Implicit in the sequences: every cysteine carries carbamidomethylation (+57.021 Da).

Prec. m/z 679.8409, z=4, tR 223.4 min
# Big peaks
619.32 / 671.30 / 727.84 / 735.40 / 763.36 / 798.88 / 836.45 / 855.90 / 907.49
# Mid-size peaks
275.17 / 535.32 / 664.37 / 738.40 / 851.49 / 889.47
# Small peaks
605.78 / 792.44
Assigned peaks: y2 (275.17) | y4 (535.32) | y5 (664.37) | y6 (735.40) | y7 (836.45) | y8 (907.49) | b7 (792.44) | b10++ (605.78) | b11++ (671.30) | b12++ (727.84) | b13++ (763.36) | b14++ (798.88) | b15++ (855.90) | y8-H2O (889.47)
Candidate sequences:
#1 NDAHKLIEECMLAANVATAEFLQK - high, 99%
Theoretical neutral mass: 2715.3360 Da
Precursor mass error: -0.6 ppm
Cleavages seen: 13 of 23
Species: Pseudomonas putida
Precursor neutral mass: 2715.334 Da
Residues whose order the peaks leave open: N1-I7, E8-C10, F21-L22, Q23-K24

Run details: Source organism: Pseudomonas putida KT2440. Experimental condition: strain: PaW85 (KT2440 isogenic); material: whole cells; genotype: rluA deletion; medium: M9 glucose + casamino acids; time: mid-log phase. The proteins had been digested by trypsin. Mass spectrometer: LTQ Orbitrap XL.